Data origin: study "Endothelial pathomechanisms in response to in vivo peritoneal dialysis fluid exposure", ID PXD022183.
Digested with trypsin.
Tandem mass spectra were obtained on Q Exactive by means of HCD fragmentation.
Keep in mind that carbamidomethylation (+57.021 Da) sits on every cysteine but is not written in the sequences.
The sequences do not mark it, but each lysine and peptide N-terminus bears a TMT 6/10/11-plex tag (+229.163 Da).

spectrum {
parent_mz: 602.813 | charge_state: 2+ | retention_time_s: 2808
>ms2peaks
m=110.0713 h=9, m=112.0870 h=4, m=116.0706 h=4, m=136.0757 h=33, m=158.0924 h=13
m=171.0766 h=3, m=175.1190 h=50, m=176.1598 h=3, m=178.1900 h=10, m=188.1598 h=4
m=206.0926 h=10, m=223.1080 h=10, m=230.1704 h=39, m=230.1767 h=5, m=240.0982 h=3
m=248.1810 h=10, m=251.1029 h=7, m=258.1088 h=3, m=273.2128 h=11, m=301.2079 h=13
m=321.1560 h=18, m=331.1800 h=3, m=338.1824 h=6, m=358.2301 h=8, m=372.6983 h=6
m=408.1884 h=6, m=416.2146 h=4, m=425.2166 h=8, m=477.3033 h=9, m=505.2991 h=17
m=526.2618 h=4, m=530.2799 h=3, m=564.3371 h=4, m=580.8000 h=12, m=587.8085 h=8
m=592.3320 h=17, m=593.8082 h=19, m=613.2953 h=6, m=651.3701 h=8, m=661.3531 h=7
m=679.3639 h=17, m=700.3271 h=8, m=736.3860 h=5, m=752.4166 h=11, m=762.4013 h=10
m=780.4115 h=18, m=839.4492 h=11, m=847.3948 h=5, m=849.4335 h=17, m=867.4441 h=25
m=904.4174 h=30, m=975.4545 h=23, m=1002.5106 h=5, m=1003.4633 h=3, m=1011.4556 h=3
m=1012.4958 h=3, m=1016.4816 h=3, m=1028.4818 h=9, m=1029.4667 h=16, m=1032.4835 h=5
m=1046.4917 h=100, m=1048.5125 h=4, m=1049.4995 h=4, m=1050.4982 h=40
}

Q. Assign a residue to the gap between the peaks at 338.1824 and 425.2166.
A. Measured gap 87.0342 versus residue mass 87.0320: a match to serine (S).

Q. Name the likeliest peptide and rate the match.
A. AGFSSTSYR
Reliability: 99%

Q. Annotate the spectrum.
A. R-NH3 immonium (112.0870), Y immonium (136.0757), y1-NH3 (158.0924), y1 (175.1190), internal SY-CO (223.1080), intact tag (230.1704), internal SY (251.1029), a1 (273.2128), b1 (301.2079), y2-NH3 (321.1560), y2 (338.1824), b2 (358.2301), y3-NH3 (408.1884), y3 (425.2166), a3 (477.3033), b3 (505.2991), y4 (526.2618), a4 (564.3371), b4 (592.3320), precursor-H2O 2+ (593.8082), y5 (613.2953), a5 (651.3701), b5-H2O (661.3531), b5 (679.3639), y6 (700.3271), a6 (752.4166), b6-H2O (762.4013), b6 (780.4115), a7 (839.4492), y7 (847.3948), b7-H2O (849.4335), b7 (867.4441), y8 (904.4174), b8-H2O (1012.4958)

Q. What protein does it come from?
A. Peripherin (PRPH, P41219), residues 10 to 18.